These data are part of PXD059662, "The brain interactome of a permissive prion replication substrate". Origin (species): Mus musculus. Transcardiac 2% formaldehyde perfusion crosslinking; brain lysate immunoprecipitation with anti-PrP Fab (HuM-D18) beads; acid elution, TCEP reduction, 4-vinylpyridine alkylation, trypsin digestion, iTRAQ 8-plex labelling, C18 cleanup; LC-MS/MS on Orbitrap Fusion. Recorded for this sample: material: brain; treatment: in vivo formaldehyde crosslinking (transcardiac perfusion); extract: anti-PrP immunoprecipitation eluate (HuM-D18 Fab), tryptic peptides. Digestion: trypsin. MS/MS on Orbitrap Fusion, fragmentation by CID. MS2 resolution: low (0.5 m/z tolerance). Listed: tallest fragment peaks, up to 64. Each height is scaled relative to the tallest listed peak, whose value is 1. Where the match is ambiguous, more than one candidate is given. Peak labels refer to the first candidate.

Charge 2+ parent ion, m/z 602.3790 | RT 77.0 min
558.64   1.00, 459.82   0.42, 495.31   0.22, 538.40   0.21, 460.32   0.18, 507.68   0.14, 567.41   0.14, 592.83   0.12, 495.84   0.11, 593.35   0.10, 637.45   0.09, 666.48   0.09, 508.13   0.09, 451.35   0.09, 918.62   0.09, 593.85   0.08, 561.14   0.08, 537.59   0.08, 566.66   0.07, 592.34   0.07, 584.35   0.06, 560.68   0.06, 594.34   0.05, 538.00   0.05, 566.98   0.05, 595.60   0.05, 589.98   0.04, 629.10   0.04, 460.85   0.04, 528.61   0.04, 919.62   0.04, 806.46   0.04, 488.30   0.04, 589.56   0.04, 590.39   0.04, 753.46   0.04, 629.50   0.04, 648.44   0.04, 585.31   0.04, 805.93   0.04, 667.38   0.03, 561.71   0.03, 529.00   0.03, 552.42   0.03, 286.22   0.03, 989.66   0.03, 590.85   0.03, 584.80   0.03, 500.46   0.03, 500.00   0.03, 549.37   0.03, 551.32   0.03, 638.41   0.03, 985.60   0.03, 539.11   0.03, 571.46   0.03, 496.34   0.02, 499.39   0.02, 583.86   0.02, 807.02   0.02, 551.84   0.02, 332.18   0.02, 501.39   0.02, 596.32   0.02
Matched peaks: b(3) (286.22); y(1) (451.35); y(6)^2+ (459.82); y(7)^2+ (495.31); y(2) (538.40); b(6)-H2O (549.37); b(6) (567.41); precursor-H2O^2+ (593.35); y(3) (637.45); b(7)-H2O (648.44); b(7) (666.48); b(7) M+1 (667.38); b(8) (753.46); y(6) (918.62); y(6) M+1 (919.62); y(7) (989.66)
Assignment: TIAPALVSK[+304.2054] (98%)
Theoretical neutral mass: 1202.7541 Da
Error: -8.9 ppm
Observed mass: 1202.743 Da
Stretches of unproven order: T1-I2, P4-L6